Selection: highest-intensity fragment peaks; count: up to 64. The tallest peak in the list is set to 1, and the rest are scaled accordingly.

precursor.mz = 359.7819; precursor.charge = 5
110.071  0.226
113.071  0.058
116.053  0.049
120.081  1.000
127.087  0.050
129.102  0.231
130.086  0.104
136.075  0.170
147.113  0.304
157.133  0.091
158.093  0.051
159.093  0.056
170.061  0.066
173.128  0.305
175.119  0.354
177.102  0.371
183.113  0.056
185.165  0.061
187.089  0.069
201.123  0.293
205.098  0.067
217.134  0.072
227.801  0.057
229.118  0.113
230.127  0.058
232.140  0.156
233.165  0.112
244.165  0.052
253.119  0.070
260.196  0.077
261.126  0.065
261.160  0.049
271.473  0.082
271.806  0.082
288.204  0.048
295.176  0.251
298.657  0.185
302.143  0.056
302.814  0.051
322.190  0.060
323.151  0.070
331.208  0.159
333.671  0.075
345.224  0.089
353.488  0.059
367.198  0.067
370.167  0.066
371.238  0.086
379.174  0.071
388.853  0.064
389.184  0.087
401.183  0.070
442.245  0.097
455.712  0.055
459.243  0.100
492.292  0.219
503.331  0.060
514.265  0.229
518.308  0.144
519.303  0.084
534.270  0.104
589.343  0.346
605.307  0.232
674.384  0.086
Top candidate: VWDIVQHYGTHHFR
Certainty: 0.90
Modified residues: none
Elemental formula: C84H115N25O20
Explained intensity: 30%
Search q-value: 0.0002
Protein match: Transducin beta-like protein 3 (Tbl3, Q8C4J7)
Residues: 135-148
Taxon: Mus musculus
Precursor neutral mass: 1793.873 Da
Stretches of unproven order: V1-D3, V5-T10
Peak labels:
  175.119 y1
  322.190 y2
  459.243 y3
  230.127 y3++
  298.657 y4++
  401.183 b3
  514.265 b4
  158.093 y1-NH3
  110.071 immonium H
  120.081 immonium F
  136.075 immonium Y
  159.093 immonium W

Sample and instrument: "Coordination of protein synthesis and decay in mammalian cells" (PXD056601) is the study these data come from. Sampled organism(s): Mus musculus. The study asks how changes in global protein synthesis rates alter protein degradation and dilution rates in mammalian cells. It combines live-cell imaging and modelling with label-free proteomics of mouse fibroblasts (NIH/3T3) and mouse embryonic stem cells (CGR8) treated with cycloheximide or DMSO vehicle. Digestion of the proteins employed trypsin. These are HCD spectra acquired on Orbitrap Exploris 480.